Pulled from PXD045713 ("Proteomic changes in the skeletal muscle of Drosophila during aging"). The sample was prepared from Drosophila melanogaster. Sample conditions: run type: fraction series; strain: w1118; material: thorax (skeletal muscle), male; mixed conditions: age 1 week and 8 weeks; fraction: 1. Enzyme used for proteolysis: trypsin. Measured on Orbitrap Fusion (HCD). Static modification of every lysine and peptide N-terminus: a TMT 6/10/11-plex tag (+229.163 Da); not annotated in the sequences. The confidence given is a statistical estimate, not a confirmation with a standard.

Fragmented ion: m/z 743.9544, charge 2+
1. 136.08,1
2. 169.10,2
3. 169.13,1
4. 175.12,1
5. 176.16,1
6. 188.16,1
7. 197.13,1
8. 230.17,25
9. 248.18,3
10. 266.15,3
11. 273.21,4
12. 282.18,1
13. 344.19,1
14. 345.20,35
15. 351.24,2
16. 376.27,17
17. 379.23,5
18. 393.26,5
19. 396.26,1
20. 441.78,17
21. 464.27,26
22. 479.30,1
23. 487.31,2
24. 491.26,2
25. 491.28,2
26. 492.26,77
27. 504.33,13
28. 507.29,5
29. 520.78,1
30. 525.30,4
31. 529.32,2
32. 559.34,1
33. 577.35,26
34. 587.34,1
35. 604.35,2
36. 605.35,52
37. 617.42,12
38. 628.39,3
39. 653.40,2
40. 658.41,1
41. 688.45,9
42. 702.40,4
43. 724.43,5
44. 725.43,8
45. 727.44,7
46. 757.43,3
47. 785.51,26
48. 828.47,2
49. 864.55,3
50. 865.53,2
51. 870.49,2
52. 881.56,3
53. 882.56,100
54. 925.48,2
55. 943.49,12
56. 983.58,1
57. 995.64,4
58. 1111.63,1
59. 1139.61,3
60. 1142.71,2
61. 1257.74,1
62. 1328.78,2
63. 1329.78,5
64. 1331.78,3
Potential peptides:
#1 DFIPPALQK	0.99
Calculated mass: 1485.8961 Da | Precursor mass error: -1.2 ppm | Bond coverage: 8 of 8 | Protein: Glutamate--cysteine ligase (Gclc, Q9W3K5) | Residues: 698-706 | Organism: Drosophila melanogaster | Precursor neutral mass: 1485.894 Da | Order taken from the database: none
Interpreted peaks:
1. 136.08,1 (unknown)
2. 169.10,2 (int PA)
3. 169.13,1 (unknown)
4. 175.12,1 (unknown)
5. 176.16,1 (unknown)
6. 188.16,1 (unknown)
7. 197.13,1 (unknown)
8. 230.17,25 (intact tag)
9. 248.18,3 (unknown)
10. 266.15,3 (int PPA)
11. 273.21,4 (unknown)
12. 282.18,1 (int PAL)
13. 344.19,1 (unknown)
14. 345.20,35 (b1)
15. 351.24,2 (unknown)
16. 376.27,17 (y1)
17. 379.23,5 (int IPPA)
18. 393.26,5 (y5++)
19. 396.26,1 (unknown)
20. 441.78,17 (y6++)
21. 464.27,26 (a2)
22. 479.30,1 (unknown)
23. 487.31,2 (y2-NH3)
24. 491.26,2 (unknown)
25. 491.28,2 (unknown)
26. 492.26,77 (b2)
27. 504.33,13 (y2)
28. 507.29,5 (int PPALQ)
29. 520.78,1 (unknown)
30. 525.30,4 (unknown)
31. 529.32,2 (unknown)
32. 559.34,1 (unknown)
33. 577.35,26 (a3)
34. 587.34,1 (b3-H2O)
35. 604.35,2 (unknown)
36. 605.35,52 (b3)
37. 617.42,12 (y3)
38. 628.39,3 (unknown)
39. 653.40,2 (unknown)
40. 658.41,1 (unknown)
41. 688.45,9 (y4)
42. 702.40,4 (b4)
43. 724.43,5 (unknown)
44. 725.43,8 (unknown)
45. 727.44,7 (unknown)
46. 757.43,3 (unknown)
47. 785.51,26 (y5)
48. 828.47,2 (unknown)
49. 864.55,3 (unknown)
50. 865.53,2 (y6-NH3)
51. 870.49,2 (b6)
52. 881.56,3 (unknown)
53. 882.56,100 (y6)
54. 925.48,2 (unknown)
55. 943.49,12 (unknown)
56. 983.58,1 (b7)
57. 995.64,4 (y7)
58. 1111.63,1 (b8)
59. 1139.61,3 (unknown)
60. 1142.71,2 (y8)
61. 1257.74,1 (unknown)
62. 1328.78,2 (unknown)
63. 1329.78,5 (unknown)
64. 1331.78,3 (unknown)